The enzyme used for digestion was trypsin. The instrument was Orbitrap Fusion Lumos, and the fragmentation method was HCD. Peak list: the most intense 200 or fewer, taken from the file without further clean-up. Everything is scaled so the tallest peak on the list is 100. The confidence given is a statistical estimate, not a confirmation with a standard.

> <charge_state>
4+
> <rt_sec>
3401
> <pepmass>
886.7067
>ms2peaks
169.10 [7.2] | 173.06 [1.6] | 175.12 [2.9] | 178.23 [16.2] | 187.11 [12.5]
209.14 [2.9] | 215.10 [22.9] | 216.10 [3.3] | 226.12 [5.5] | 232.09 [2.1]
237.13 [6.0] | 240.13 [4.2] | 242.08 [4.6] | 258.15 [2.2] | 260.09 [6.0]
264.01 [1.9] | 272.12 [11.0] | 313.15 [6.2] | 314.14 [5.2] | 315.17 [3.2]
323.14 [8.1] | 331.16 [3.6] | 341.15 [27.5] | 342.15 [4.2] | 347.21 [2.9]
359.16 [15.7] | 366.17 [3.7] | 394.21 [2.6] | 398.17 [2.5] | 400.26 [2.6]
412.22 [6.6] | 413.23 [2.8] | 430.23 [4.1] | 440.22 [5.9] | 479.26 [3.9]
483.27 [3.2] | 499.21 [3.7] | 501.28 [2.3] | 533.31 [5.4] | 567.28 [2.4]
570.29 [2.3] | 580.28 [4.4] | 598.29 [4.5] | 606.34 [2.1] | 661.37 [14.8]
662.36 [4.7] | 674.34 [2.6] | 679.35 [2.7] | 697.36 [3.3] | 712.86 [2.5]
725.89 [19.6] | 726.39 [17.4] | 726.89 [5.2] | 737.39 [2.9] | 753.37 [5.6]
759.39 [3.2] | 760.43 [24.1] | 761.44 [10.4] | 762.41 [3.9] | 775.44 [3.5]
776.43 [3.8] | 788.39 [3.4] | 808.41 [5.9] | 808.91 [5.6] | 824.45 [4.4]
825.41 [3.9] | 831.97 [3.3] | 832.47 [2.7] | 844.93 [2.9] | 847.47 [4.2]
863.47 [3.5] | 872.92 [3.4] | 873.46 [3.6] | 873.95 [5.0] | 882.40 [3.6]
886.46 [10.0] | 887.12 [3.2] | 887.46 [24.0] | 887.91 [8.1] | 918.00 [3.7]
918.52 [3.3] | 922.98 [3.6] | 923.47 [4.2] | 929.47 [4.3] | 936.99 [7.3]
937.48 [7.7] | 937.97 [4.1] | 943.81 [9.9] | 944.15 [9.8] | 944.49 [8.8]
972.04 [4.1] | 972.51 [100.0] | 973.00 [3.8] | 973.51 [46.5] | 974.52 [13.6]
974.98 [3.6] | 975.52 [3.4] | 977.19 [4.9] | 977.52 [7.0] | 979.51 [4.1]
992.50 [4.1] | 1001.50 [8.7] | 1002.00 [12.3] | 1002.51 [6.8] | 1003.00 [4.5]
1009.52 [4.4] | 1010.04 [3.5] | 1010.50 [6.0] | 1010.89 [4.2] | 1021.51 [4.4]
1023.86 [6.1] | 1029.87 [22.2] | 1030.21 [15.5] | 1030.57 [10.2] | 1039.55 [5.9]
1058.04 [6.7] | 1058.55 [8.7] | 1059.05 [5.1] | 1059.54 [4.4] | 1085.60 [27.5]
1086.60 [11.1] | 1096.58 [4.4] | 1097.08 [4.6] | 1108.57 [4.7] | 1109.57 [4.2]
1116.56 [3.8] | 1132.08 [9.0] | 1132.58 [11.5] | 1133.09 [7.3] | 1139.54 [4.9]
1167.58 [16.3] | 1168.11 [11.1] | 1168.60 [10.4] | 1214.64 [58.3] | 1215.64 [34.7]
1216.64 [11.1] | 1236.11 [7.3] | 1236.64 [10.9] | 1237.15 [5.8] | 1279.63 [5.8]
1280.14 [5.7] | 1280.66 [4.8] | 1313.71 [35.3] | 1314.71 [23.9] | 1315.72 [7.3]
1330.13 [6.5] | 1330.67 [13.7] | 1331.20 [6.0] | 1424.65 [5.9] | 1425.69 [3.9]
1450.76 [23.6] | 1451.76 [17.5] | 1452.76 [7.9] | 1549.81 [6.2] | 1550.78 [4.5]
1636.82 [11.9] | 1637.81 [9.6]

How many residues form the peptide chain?
The peptide has 36 residues.

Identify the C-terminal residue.
Arginine (R)

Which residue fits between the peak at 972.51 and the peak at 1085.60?
The match is leucine or isoleucine (L/I): gap 113.09, residue mass 113.08.

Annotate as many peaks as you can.
y1 +R 175.12 | y5 533.31 | y7 +GA 661.37 | y8 +V 760.43 | y10 +PD 972.51 | y11 +L 1085.60 | y12 +E 1214.64 | y13 +V 1313.71 | y14 +H 1450.76 | y14^2 725.89 | y15 +V 1549.81 | y16^2 +I 831.97 | y18^2 +GD 918.00 | y21^2 +DEL 1096.58 | y22^2 +A 1132.08 | y24^2 +HA 1236.11 | y25^2 +S 1279.63 | y28^3 +GIT 943.81 | y30^3 +TV 1010.50 | y33^2 +SVG 1636.82 | b2 +VD 215.10 | b3 +G 272.12 | b4 +S 359.16 | b4-H2O 341.15 | b5-H2O 440.22 | b7-H2O 598.29 | b8-H2O 697.36 | a2 187.11 | a4 331.16 | int(DG) 173.06 | int(VH-CO) 209.14 | int(GAS) 216.10 | int(VH) 237.13 | int(VGT-H2O) 240.13 | int(DGS-H2O) 242.08 | int(VGT) 258.15 | int(DGS) 260.09 | int(GTVG) 315.17 | int(HVE) 366.17 | int(HVEL) 479.26 | b4-H2O+i 342.15 | y7+i 662.36 | y8+i 761.44 | y16^2+i 832.47 | y28^3+i 944.15 | y10+i 973.51 | y10+2i 974.52 | y10+3i 975.52 | y11+i 1086.60 | y21^2+i 1097.08 | y22^2+i 1132.58 | y22^2+2i 1133.09 | y12+i 1215.64 | y12+2i 1216.64 | y13+i 1314.71 | y13+2i 1315.72 | y14+i 1451.76 | y14+2i 1452.76

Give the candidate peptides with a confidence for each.
VDGSVGTVGITSHAADELGDIVHVELPDVGASVTAR
Est. probability: 99%

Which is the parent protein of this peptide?
Uncharacterized protein (I4F81_004963, A0ACC3BXF7, Pyropia yezoensis), residues 63 to 98.